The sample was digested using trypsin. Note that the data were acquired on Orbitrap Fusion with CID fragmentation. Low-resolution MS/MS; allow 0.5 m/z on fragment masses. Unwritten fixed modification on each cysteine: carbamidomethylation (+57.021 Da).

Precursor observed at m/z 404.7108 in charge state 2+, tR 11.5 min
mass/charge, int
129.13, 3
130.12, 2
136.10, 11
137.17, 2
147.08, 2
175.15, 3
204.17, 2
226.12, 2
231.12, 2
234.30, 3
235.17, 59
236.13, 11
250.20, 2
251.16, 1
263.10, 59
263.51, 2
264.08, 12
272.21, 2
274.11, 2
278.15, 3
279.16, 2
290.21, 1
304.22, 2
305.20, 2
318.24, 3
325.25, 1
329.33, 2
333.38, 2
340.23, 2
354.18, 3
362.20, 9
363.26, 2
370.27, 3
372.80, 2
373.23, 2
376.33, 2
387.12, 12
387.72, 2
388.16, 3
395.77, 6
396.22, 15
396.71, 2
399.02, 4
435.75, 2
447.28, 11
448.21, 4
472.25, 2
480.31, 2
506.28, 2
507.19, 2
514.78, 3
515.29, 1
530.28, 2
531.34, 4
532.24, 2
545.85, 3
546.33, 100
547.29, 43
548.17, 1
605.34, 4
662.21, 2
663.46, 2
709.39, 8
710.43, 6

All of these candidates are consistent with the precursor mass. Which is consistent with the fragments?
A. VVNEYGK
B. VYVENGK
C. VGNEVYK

Choice B, VYVENGK. Matching the b and y ions to the spectrum gives 6 for A, 11 for B and 3 for C.

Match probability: 99%
Annotation: {"147.08": "y1", "318.24": "y3", "447.28": "y4", "546.33": "y5", "709.39": "y6", "263.10": "b2", "362.20": "b3", "605.34": "b5", "129.13": "y1-H2O", "235.17": "a2", "395.77": "precursor-H2O++", "136.10": "Imm-Y", "363.26": "b3 isotope", "448.21": "y4 isotope", "547.29": "y5 isotope"}